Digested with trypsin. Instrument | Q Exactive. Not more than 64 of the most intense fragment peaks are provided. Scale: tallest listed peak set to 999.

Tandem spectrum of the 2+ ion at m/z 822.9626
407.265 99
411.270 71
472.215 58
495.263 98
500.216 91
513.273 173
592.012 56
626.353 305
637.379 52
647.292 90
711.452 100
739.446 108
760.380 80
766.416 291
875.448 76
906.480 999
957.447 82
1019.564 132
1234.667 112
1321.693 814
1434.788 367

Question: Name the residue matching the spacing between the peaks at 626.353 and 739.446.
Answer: The step is 113.093; leucine or isoleucine (L/I) has residue mass 113.084 and matches it.

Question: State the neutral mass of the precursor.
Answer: Multiplying (m/z − 1.00728) by 2 gives a neutral mass of 1643.911 Da.

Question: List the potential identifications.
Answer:
1. IPLSSQLPGDMVFIK (99%)

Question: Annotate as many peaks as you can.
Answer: 407.265 y3, 411.270 b4, 513.273 int(PLSSQ), 626.353 b6, 637.379 y5, 647.292 int(PGDMVF), 739.446 b7, 766.416 y14++, 906.480 y8, 1019.564 y9, 1234.667 y11, 1321.693 y12, 1434.788 y13

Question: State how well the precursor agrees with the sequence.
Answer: The error is +9.1 ppm, given a calculated m/z of 822.9551.

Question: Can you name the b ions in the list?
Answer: b4, b6 and b7.